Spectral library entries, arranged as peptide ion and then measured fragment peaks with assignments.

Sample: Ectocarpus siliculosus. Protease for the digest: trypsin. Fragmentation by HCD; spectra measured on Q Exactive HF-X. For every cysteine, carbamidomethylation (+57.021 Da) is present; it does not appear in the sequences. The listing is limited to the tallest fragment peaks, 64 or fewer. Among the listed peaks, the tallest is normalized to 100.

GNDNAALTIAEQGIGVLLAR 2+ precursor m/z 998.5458
147.11=12%
159.09=17%
169.10=9%
169.13=11%
171.11=10% int. GI
173.09=14% int. AE-CO
175.12=31% y1
183.11=9%
183.15=9%
186.09=12% int. NA
197.13=10%
201.09=15% int. AE
201.12=22%
212.10=10%
217.08=24%
228.13=10% int. GIG
229.12=9%
243.08=10%
246.16=15% y2
302.25=11%
302.29=11%
359.24=12% y3
360.20=21%
455.15=16% b5-NH3
472.18=14% b5
472.32=17% y4
481.17=21%
509.17=14%
526.18=12%
543.22=16% b6
622.25=10%
628.42=31% y6
639.28=16% b7-NH3
656.30=16% b7
660.36=12%
722.31=12%
739.34=12% b8-H2O
740.32=14% b8-NH3
798.52=26% y8
835.40=11%
852.42=11% b9-H2O
853.42=11% b9-H2O isotope
871.44=9%
926.59=23%
927.58=11%
929.48=15%
1005.50=10%
1055.63=33%
1056.60=17%
1117.56=14%
1118.56=15%
1126.66=96% y11
1232.58=15%
1233.60=16%
1239.74=45% y12
1241.71=12%
1331.65=17%
1340.79=100% y13
1453.87=51% y14
1454.90=34%
1455.86=10%
1460.69=10%
1524.91=30% y15
1559.75=10%
Confidence in the match: 0.99

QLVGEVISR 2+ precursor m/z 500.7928
70.07=27%
72.08=51% imm. V
84.05=12% imm. E-H2O
84.08=8%
86.10=100% imm. L/I
101.07=9% a1
102.06=5% imm. E
110.07=11%
120.08=32%
129.10=18% int. VG-CO
136.08=9%
141.10=9%
147.11=9%
157.10=5% int. VG
158.09=5% y1-NH3
166.06=5%
169.10=7%
169.13=6%
173.13=10% int. IS-CO
175.12=22% y1
183.15=7%
185.17=17%
187.07=9% int. GE
187.14=16%
191.12=10%
196.14=28%
197.13=23%
201.12=10% int. IS
214.16=39% a2
215.14=6%
224.14=24% b2-H2O
225.12=5% b2-NH3
240.14=5%
242.15=16% b2
258.14=7%
262.15=12% y2
284.69=5%
285.13=17%
288.20=26%
296.19=6%
324.19=9% b3-NH3
350.19=6%
360.20=6%
375.24=17% y3
391.71=8%
392.66=16%
427.23=8%
443.74=34%
473.28=8%
474.30=25% y4
491.79=55% p-H2O++
602.33=9%
603.34=14% y5
642.38=5%
643.38=7%
660.37=64% y6
699.38=5%
715.42=9%
718.37=10%
759.44=51% y7
784.32=8%
789.40=23%
799.48=8%
886.50=12%
Confidence in the match: 0.99

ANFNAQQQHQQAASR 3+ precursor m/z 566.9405
120.08=66% imm. F
129.10=56%
130.09=10%
141.07=43%
147.11=23%
158.09=19% a2
169.06=45% b2-NH3
175.12=26% y1
186.09=100% b2
234.12=19% int. NF-CO
262.12=31% int. NF
262.15=14% y2
288.13=14%
333.15=20%
333.20=15%
385.15=20%
399.21=21% y7++
404.22=23% y4
430.17=13% b4-NH3
454.73=17% y8-NH3++
490.27=26%
502.22=10%
511.23=62% b9-H2O++
518.25=25% y9-H2O++
518.75=35% y9-NH3++
527.27=14% y9++
532.29=30% y5
536.26=10%
537.30=21%
540.91=13%
546.92=26%
547.78=10%
558.29=10%
558.78=11%
574.27=20%
582.29=31% y10-H2O++
582.78=54% y10-NH3++
591.29=13% y10++
609.79=10%
618.30=12% y11-NH3++
626.81=73% y11++
633.82=26%
660.34=41% y6
660.82=12%
666.80=17%
675.32=25% y12-NH3++
683.83=70% y12++
689.32=17%
720.84=18%
748.86=18% y13-NH3++
757.37=43% y13++
757.87=44% y13++ isotope
761.35=11%
761.82=10%
762.36=12%
778.35=14%
783.35=11%
795.36=13%
797.40=52% y7
819.87=11%
820.38=12%
924.40=16%
925.46=29% y8
1053.52=24% y9
Confidence in the match: 0.99

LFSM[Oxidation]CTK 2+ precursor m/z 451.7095
70.07=17%
72.08=26%
74.06=5% imm. T
75.06=31%
84.05=8%
84.08=20% imm. K-NH3
86.10=100% imm. L/I
101.07=7%
102.06=9%
110.07=45%
112.09=5%
115.09=9%
120.08=72% imm. F
129.07=18%
129.10=35% y1-H2O
130.09=12% y1-NH3
131.08=5%
136.08=14%
141.07=9%
143.08=7%
143.12=14%
147.11=23% y1
152.04=7%
155.09=6%
157.13=12%
158.09=14%
169.06=38%
169.10=5%
171.11=14%
173.09=5%
173.13=6%
175.12=37%
185.13=5%
185.17=5%
186.09=74%
197.13=7%
201.12=8%
215.14=10%
223.11=17%
233.17=26% a2
234.15=8%
240.10=7%
246.16=6%
253.17=15%
257.13=29%
270.19=6%
288.20=26%
306.16=5%
321.16=5%
400.73=6%
408.19=5% y3
416.26=21%
545.31=27%
546.31=33%
551.28=5%
578.26=10% y5-CH4SO
605.35=9%
619.81=5%
642.26=19% y5
644.38=10%
645.38=26%
715.41=11%
716.41=43%
765.38=7%
Confidence in the match: 0.95

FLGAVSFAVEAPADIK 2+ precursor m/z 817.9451
120.08=100% imm. F
129.10=31% y1-H2O
130.09=12% y1-NH3
136.08=38%
143.12=8% int. LG-CO
147.11=28% y1
169.10=7% int. AP
169.13=10%
171.11=15% int. LG
173.13=9%
175.12=17%
183.15=10%
187.11=15% int. VS
187.14=10%
197.13=16%
201.12=11%
202.11=7%
207.11=12% int. SF-CO
211.14=7%
215.14=9%
228.13=23% int. GAV
233.17=81% a2
235.11=8% int. SF
242.15=20% int. LGA
260.20=25% y2
261.16=46% b2
284.12=29% int. PAD
287.17=8%
300.16=11% int. AVE
306.15=11% int. SFA
313.22=11%
315.17=7% int. GAVS
318.18=86% b3
341.22=11% int. LGAV
344.20=8%
355.16=10% int. APAD
361.22=32% a4
369.22=7%
375.20=13%
378.13=7%
387.21=8%
389.22=48% b4
391.24=14%
397.21=17% int. VEAP
405.22=11% int. AVSF
428.25=11% y4-H2O
443.27=9%
458.24=9%
460.30=17%
488.29=9%
534.27=14%
543.31=95% y5
605.30=18%
614.35=46% y6
725.38=7% y7-H2O
743.39=30% y7
842.46=32% y8
861.46=10%
913.50=41% y9
1060.57=25% y10
1138.57=7%
1147.60=63% y11
1246.67=19% y12
1374.73=18% y14
Confidence in the match: 0.99

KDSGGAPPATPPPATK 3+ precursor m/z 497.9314
110.07=11%
120.08=100%
129.10=38% y1-H2O
130.09=8% y1-NH3
131.08=9%
133.06=10%
136.08=15%
147.11=17% y1
159.08=7%
171.11=7%
173.13=6%
175.12=19%
177.10=13%
180.10=9%
204.13=5%
205.10=18%
207.11=6%
215.38=7%
217.08=4%
223.16=8%
227.07=6%
244.09=11%
244.13=5% b2
245.08=6%
248.16=7% y2
251.15=27%
275.17=4%
305.68=12% y6++
307.15=12% b7++
310.18=5%
320.12=17%
355.68=5% b8++
362.20=6%
383.22=6%
416.25=7% y4
447.72=6%
449.24=5%
479.77=7% y10-H2O++
480.29=10%
488.25=5% a6
513.30=22% y5
516.24=38% b6
543.77=6%
546.29=46%
585.29=5%
595.29=13%
608.30=9%
610.36=31% y6
613.30=8% b7
617.29=7%
657.32=6%
658.81=7%
675.33=9%
681.36=6%
690.80=5%
711.40=5% y7
752.40=11%
762.36=5%
781.39=11% b9
790.36=17%
808.41=5%
847.38=34%
879.49=5% y9
894.44=6%
Confidence in the match: 0.99